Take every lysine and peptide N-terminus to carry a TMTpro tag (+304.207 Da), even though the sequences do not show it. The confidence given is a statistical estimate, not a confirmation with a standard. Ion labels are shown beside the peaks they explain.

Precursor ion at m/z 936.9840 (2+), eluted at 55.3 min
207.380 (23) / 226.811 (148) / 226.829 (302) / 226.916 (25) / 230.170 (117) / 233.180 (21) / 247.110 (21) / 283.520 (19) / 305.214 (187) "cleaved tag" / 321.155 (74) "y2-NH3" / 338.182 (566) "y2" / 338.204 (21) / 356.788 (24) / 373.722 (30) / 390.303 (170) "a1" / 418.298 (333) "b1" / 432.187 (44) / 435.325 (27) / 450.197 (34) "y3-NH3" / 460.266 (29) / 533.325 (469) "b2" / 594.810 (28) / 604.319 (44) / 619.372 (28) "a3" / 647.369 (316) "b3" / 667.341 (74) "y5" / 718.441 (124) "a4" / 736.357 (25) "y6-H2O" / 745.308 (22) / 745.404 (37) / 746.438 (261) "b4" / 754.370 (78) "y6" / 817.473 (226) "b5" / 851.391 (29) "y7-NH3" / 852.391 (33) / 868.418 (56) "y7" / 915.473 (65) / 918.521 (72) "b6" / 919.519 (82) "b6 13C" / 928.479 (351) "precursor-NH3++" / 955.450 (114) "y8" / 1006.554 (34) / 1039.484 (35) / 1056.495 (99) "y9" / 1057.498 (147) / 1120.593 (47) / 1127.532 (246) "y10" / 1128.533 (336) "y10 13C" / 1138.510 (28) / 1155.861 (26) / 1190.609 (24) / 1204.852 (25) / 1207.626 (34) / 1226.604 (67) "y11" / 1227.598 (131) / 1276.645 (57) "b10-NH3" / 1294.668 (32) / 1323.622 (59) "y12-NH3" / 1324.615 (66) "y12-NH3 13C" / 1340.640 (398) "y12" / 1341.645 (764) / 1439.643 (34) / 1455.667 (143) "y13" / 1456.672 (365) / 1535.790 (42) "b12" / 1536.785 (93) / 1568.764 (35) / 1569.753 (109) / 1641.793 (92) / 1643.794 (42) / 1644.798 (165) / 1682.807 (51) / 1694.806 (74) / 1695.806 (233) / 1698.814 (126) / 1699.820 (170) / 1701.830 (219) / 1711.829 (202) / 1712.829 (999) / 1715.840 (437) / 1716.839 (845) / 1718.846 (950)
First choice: LDNVATSNSSIEYR [99%]
PTMs: only the fixed ones
Elemental formula: C73[13C]7H130N20[15N]2O29
Monoisotopic mass: 1871.9550 Da
Error: -0.8 ppm
Explained intensity: 40%
Bond coverage: 10 of 13
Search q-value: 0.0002
Residues whose order the peaks leave open: S10-E12, Y13-R14

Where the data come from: Protease for the digest: trypsin. Note that the instrument was Orbitrap Fusion Lumos.